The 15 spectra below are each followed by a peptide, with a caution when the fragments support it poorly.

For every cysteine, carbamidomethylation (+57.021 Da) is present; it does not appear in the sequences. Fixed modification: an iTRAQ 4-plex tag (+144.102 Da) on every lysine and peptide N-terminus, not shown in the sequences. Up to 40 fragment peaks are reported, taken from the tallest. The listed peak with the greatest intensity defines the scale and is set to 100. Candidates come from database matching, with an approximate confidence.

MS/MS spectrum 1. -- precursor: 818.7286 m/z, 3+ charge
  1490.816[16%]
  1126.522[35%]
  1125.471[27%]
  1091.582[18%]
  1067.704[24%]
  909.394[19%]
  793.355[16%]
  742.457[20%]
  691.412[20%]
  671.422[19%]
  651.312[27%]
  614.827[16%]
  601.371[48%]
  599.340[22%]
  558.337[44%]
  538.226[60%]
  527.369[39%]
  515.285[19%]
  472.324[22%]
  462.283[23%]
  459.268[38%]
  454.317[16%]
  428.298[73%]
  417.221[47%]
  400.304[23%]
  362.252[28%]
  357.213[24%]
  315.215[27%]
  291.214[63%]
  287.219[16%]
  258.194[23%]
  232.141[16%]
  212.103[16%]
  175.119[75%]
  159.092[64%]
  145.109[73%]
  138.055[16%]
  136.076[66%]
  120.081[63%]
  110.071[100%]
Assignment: YDDIEETN(+0.98)YFQQASELAK isolated at M+1
ID confidence: 70%
Assignments:
immonium F	120.081
immonium Y	136.076
whole tag	145.109
y1+	291.214
y2+	362.252
b3+	538.226
b4+	651.312
y5+	691.412
b6+	909.394
b8+	1125.471

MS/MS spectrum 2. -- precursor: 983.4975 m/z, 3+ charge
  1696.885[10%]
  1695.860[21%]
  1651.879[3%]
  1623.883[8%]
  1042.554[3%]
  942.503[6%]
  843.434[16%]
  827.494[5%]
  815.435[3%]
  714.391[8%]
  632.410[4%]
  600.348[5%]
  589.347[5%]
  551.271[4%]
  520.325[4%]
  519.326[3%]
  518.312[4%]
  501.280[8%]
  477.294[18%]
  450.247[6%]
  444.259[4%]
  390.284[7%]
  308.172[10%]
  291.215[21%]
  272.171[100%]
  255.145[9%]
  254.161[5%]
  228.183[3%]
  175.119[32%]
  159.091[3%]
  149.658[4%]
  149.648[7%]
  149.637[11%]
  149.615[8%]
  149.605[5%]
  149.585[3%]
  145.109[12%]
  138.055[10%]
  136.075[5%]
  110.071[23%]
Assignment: EGLGVNEVHYVDNQDCIDLIEVK isolated at M+2
ID confidence: 85%
Assignments:
immonium H	110.071
immonium Y	136.075
whole tag	145.109
y1+	291.215
y2+	390.284
b3+	444.259
b4+	501.280
y3+	519.326
y3+ isotope	520.325
b5+	600.348
y4+	632.410
b6+	714.391
a7+	815.435
b7+	843.434
b8+	942.503

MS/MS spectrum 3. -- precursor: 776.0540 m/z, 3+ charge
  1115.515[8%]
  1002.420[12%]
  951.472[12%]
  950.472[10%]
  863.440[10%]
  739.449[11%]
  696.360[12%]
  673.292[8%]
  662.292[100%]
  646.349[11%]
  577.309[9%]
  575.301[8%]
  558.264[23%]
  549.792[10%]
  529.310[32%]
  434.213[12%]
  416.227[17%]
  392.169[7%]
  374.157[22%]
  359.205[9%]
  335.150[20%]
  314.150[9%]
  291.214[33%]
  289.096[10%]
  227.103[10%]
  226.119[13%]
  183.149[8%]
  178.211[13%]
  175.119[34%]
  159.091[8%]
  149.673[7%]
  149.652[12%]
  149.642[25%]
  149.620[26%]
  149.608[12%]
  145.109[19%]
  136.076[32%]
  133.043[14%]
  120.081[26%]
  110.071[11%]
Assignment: DVGLPLCQALLEAEN(+0.98)GNPDR
ID confidence: 90%
Assignments:
immonium C(cam)	133.043
whole tag	145.109
y1+	175.119
b2+	359.205
b3+	416.227
b4+	529.310
y5+	558.264
y6+	673.292
b6+	739.449
y9+	1002.420

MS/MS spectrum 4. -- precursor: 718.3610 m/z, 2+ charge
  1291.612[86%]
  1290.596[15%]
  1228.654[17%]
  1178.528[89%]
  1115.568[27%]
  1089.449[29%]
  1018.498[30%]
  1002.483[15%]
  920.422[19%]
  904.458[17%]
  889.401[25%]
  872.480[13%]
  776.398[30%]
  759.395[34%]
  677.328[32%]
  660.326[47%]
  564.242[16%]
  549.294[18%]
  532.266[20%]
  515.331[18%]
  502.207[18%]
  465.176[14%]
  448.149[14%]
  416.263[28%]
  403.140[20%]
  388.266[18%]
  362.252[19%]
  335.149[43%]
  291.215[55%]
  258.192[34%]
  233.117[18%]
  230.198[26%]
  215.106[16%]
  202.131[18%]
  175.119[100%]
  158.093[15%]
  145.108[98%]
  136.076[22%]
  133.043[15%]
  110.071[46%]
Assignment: unassigned

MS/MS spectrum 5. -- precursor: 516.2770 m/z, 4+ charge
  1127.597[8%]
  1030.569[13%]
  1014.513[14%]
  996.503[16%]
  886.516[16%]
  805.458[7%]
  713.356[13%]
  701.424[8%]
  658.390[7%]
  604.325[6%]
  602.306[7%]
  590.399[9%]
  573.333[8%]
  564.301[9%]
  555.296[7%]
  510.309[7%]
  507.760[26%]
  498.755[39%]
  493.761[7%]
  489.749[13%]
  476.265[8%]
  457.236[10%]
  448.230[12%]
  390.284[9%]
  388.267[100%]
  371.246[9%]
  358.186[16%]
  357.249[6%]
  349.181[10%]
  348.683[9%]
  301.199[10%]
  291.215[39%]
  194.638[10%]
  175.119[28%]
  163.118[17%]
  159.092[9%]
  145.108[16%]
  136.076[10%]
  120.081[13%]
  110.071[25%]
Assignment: RFSFSGSTLVSSSADPK isolated at M+1
ID confidence: 85%
Assignments:
immonium F	120.081
whole tag	145.108
y2++	194.638
y1+	291.215
y2+	388.267
b7-H2O++	448.230
b7++	457.236
b8-H2O++	498.755
b8++	507.760
b9-H2O++	555.296
b9++	564.301
b8-H2O+	996.503
b8+	1014.513
b9+	1127.597

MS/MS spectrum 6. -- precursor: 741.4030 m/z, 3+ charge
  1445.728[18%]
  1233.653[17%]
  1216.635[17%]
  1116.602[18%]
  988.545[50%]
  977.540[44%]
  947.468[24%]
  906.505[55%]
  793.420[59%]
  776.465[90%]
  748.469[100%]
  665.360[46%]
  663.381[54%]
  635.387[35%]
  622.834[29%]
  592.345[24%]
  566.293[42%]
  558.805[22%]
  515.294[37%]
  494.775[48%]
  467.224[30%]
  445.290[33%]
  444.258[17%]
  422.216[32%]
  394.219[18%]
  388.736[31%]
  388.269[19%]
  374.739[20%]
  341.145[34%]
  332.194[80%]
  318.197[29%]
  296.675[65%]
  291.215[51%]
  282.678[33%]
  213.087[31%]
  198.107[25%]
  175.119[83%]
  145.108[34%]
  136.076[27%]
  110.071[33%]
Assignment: RPGHALPDQQALQVVYER isolated at M+1
ID confidence: 99%
Assignments:
immonium H	110.071
immonium Y	136.076
whole tag	145.108
y1+	175.119
PD internal	213.087
b4++	296.675
b5++	332.194
PDQ internal	341.145
b6++	388.736
y3+	467.224
b8++	494.775
b9++	558.805
y4+	566.293
b4+	592.345
b10++	622.834
a5+	635.387
b5+	663.381
y5+	665.360
a6+	748.469
b6+	776.465
y6+	793.420
y7+	906.505
y8+	977.540
b8+	988.545
b9+	1116.602
y10-NH3+	1216.635
y10+	1233.653
y12+	1445.728

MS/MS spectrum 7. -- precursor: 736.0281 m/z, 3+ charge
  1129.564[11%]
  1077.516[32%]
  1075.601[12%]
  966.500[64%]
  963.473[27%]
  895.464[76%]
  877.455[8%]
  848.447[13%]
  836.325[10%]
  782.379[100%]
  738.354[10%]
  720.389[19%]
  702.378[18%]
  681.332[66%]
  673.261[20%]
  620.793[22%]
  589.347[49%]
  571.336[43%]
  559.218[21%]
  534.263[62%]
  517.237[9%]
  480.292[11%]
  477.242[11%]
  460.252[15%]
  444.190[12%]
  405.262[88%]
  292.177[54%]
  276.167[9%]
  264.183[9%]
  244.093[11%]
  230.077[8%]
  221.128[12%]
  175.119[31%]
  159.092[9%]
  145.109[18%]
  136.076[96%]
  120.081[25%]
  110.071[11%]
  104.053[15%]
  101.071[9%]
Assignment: FIPSMQDNYALTFGNSTR
ID confidence: 99%
Assignments:
immonium Q	101.071
immonium M	104.053
immonium F	120.081
immonium Y	136.076
whole tag	145.109
y1+	175.119
DN internal	230.077
QD internal	244.093
a1+	264.183
y2+	276.167
b1+	292.177
b2+	405.262
PSMQ internal	444.190
y4+	477.242
y5-NH3+	517.237
y5+	534.263
PSMQD internal	559.218
b4-H2O+	571.336
b4+	589.347
PSMQDN internal	673.261
y6+	681.332
b5-H2O+	702.378
b5+	720.389
y7+	782.379
b6+	848.447
y8-H2O+	877.455
y8+	895.464
b7+	963.473
y9+	966.500
b8+	1077.516
y10+	1129.564

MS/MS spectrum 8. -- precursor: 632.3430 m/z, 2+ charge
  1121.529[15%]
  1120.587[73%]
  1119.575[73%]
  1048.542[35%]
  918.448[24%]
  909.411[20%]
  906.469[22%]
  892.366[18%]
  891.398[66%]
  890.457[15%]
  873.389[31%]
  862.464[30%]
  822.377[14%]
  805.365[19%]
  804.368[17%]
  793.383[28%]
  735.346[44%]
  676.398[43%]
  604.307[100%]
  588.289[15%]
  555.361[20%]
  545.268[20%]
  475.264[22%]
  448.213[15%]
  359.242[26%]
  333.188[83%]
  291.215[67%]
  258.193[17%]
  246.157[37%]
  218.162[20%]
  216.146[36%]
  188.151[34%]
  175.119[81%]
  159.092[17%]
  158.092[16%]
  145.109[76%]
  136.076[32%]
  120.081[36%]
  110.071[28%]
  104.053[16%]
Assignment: AWADTSILSR
ID confidence: 80%
Assignments:
whole tag	145.109
y1-NH3+	158.092
immonium W	159.092
y1+	175.119
a1+	188.151
b1+	216.146
b4+	588.289
y6+	676.398
y8+	862.464
y9+	1048.542

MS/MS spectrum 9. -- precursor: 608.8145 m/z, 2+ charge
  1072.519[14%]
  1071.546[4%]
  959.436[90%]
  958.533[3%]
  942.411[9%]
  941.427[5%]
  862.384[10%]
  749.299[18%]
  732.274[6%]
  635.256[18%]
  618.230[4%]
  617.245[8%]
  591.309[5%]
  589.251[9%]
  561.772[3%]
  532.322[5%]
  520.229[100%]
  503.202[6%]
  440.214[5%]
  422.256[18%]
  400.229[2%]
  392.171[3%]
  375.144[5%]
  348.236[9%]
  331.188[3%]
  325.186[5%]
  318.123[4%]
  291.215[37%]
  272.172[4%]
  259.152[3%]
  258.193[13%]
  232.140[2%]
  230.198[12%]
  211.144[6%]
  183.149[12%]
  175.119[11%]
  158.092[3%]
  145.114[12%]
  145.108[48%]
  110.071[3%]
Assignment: IPLNN(+0.98)GAGCR
ID confidence: 99%
Assignments:
whole tag	145.108
y1-NH3+	158.092
y1+	175.119
PL-CO internal	183.149
PL internal	211.144
a1+	230.198
b1+	258.193
y2-NH3+	318.123
PLN internal	325.186
y3-NH3+	375.144
y3+	392.171
PLNN(+0.98) internal	440.214
y5-NH3+	503.202
y5+	520.229
y6-NH3+	618.230
y6+	635.256
y7-NH3+	732.274
y7+	749.299
y8+	862.384
y9-NH3+	942.411
y9+	959.436

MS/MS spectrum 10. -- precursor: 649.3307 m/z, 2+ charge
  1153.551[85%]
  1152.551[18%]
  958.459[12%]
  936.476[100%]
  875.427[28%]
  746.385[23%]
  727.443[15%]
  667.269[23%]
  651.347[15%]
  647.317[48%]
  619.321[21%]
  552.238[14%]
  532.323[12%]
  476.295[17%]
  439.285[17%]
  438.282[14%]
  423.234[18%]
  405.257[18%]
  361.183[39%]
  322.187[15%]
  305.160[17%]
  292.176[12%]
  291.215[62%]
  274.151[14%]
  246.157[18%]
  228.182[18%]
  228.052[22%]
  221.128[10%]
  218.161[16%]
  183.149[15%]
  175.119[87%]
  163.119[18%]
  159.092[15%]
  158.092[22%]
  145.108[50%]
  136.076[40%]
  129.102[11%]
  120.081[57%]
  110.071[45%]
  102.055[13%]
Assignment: TDPFCPIFR isolated at M+1
ID confidence: 99%
Assignments:
immonium F	120.081
whole tag	145.108
y1-NH3+	158.092
y1+	175.119
a1+	218.161
b1+	246.157
y2-NH3+	305.160
y2+	322.187
b2+	361.183
y4+	532.323
y7+	936.476

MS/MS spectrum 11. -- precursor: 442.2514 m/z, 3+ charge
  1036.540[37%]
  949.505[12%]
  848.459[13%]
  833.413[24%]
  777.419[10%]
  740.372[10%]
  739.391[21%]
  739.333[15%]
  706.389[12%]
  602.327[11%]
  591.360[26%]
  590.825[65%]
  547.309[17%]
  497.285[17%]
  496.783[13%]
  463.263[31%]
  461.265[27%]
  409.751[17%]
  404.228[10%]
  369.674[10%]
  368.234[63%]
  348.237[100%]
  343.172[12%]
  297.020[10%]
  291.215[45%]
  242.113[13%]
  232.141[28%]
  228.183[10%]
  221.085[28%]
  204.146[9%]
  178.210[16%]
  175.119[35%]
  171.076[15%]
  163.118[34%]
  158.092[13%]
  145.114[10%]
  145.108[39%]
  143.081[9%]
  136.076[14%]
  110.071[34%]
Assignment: STAADKDGK
ID confidence: 99%
Assignments:
whole tag	145.108
a1+	204.146
b1+	232.141
y1+	291.215
y2+	348.237
y4++	368.234
b3+	404.228
y6++	461.265
y3+	463.263
y7++	496.783
y8++	547.309

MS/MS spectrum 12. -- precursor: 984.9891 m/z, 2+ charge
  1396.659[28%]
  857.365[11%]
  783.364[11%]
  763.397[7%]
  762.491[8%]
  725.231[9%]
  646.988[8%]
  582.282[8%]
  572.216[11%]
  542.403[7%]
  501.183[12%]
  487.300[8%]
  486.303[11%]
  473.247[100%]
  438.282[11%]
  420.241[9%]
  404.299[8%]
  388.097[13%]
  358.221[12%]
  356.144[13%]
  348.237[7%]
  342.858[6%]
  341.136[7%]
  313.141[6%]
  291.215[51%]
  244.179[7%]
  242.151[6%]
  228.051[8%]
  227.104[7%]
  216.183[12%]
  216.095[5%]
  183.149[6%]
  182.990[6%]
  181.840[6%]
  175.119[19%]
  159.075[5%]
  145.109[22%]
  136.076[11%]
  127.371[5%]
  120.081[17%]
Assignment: VNDVPEEFMYNPLTR isolated at M+1
ID confidence: 99%
Assignments:
immonium F	120.081
immonium Y	136.076
whole tag	145.109
y1+	175.119
a1+	216.183
PE internal	227.104
b1+	244.179
PEE internal	356.144
b2+	358.221
b3+	473.247
y4+	486.303
y11+	1396.659

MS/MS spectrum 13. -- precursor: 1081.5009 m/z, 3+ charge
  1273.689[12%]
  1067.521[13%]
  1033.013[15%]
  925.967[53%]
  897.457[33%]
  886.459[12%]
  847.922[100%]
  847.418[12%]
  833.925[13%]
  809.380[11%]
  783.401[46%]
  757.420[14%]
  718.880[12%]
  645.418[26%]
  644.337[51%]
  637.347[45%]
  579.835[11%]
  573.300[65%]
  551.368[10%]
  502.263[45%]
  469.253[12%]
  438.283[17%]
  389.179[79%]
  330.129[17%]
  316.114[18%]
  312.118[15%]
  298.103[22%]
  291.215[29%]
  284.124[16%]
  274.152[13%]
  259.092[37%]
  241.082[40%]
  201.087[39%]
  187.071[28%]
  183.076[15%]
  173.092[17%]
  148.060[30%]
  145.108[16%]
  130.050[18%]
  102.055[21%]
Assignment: EDLAALEKDYEEVGVDSVEAEAEEGEE
ID confidence: 99%
Assignments:
immonium E	102.055
y1-H2O+	130.050
whole tag	145.108
y1+	148.060
EA-CO internal	173.092
EA-H2O internal	183.076
EG internal	187.071
EA internal	201.087
y2-H2O+	259.092
b1+	274.152
EAE-H2O internal	312.118
y3-H2O+	316.114
EAE internal	330.129
b2+	389.179
b3+	502.263
b4+	573.300
b8++	579.835
b9++	637.347
b5+	644.337
b10++	718.880
b6+	757.420
b11++	783.401
b12++	847.922
b7+	886.459
b13++	897.457
b14++	925.967
b16++	1033.013
b17-H2O++	1067.521
b9+	1273.689

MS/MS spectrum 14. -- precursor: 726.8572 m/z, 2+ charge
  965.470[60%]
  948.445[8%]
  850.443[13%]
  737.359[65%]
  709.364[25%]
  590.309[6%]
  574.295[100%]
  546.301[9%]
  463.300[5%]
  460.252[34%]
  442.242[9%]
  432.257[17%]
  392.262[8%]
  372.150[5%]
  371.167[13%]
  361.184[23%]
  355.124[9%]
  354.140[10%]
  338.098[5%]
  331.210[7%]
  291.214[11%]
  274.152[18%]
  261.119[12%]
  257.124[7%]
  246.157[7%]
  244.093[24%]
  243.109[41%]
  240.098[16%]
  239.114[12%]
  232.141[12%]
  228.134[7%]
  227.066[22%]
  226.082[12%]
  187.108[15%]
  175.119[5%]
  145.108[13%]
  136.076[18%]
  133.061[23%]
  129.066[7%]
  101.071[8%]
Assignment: ESVNYLDVQQN
ID confidence: 99%
Assignments:
immonium Q	101.071
y1+	133.061
immonium Y	136.076
whole tag	145.108
SV internal	187.108
VQ internal	228.134
y2-H2O+	243.109
y2-NH3+	244.093
a1+	246.157
QQ internal	257.124
y2+	261.119
b1+	274.152
b2+	361.184
y3-H2O+	371.167
y3-NH3+	372.150
a3+	432.257
b3-H2O+	442.242
b3+	460.252
a4+	546.301
b4+	574.295
a5+	709.364
b5+	737.359
b6+	850.443
b7-NH3+	948.445
b7+	965.470

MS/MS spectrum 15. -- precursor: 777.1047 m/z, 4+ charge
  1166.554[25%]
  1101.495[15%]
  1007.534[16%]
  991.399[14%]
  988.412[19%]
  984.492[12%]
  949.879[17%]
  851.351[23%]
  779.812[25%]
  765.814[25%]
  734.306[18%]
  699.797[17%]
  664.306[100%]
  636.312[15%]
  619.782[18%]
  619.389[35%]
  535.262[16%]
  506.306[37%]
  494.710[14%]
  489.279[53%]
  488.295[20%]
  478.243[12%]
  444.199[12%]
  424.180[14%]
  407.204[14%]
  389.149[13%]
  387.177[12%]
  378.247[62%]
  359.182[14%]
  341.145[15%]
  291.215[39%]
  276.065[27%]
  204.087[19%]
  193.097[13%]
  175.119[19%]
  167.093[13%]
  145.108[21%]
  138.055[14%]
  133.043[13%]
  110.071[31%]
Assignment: AICCSDHLHCCPQDTVCDLIQSK
ID confidence: 99%
Assignments:
immonium H	110.071
immonium C(cam)	133.043
whole tag	145.108
CD internal	276.065
y1+	291.215
PQD internal	341.145
y2+	378.247
CDL internal	389.149
y3-H2O+	488.295
y3-NH3+	489.279
b7++	494.710
y3+	506.306
y4+	619.389
b9++	619.782
b10++	699.797
b11++	779.812
b6+	851.351
b14++	949.879
b7+	988.412
b15-H2O++	991.399
y7+	1007.534
b8+	1101.495

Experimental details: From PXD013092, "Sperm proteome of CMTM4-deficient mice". This one is from Mus musculus. Experimental condition: material: sperm; itraq mix: Cmtm4 knockout and wild type. The protein sample was treated with trypsin for digestion. Measured on Q Exactive.